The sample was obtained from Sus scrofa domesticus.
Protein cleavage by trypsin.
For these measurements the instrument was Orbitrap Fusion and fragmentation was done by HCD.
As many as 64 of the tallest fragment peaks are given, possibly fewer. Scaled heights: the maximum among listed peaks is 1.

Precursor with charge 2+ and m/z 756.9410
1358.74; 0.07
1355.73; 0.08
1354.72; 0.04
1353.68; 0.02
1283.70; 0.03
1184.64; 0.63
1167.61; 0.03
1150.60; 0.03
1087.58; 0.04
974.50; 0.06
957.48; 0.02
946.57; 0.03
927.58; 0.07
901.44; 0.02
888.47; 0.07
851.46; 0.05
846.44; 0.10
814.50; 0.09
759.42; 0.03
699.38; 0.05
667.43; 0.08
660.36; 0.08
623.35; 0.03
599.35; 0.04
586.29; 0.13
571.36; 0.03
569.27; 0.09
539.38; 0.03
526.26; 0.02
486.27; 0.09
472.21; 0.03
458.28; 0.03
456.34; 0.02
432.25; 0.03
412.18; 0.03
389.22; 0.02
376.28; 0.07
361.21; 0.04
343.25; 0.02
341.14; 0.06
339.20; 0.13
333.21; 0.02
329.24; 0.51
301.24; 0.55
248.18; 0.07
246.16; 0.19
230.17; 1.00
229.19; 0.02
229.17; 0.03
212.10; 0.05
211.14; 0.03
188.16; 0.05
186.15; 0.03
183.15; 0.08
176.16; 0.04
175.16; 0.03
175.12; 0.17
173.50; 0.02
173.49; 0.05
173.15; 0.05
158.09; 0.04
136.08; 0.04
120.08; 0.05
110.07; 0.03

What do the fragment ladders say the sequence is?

For the precursor at m/z 756.9410 in charge state 2+, the neutral mass is 1511.867 Da.

The y-ion series, read from the C-terminus, with a start of 19.018 (water plus a proton):
y1 175.12: +156.10 = R
y2 246.16: +71.04 = A
y? 586.29: +340.13 = unidentified residues
y? 699.38: +113.09 = L/I
y? 846.44: +147.06 = F
y? 974.50: +128.06 = Q
y? 1087.58: +113.08 = L/I
y? 1184.64: +97.06 = P
Final y -> MH+: 328.23 = V with the terminal +229.16

The b series is read from the N-terminus and starts from a proton (1.007):
b1 329.24: +328.23 = V with the terminal +229.16
b3 539.38: +210.14 = a gap consistent with L/I + P
b4 667.43: +128.05 = Q
b5 814.50: +147.07 = F
b6 927.58: +113.08 = L/I

These steps get as far as (tmt)-VPLQFL[gap 340.13]AR, leaving the gaps open. Any L could be I.

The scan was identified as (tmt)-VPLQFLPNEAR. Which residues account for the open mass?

340.13: PNE, 340.138 by calculation
Whole peptide: calculated 1511.866 Da, measured 1511.867.

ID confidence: near certain, 99%
Ion assignments: cleaved tag (230.17); y10 (1184.64); a1 (301.24); b1 (329.24); y2 (246.16); y1 (175.12); int(PLQ) (339.20); y5 (586.29); y7 (846.44); y5-NH3 (569.27); int(PLQF) (486.27); b5 (814.50); int(PL-CO) (183.15); b4 (667.43); b6 (927.58); y8 (974.50); int(PNE) (341.14); int(PN) (212.10); y6 (699.38); immonium F (120.08); y9 (1087.58); y1-NH3 (158.09); int(PLQFL) (599.35); b3 (539.38); int(PL) (211.14); int(PNEA) (412.18); y10-NH3 (1167.61); y4-NH3 (472.21); int(LQF) (389.22); y8-NH3 (957.48)
Further peaks fit a co-eluting peptide: (tmt)-MALDVEIATYR, 2+, precursor 755.91. Ions: b2 (432.25); y5 (623.35); b4 (660.36); b5 (759.42); y7 (851.46); b6 (888.47); y10 (1150.60)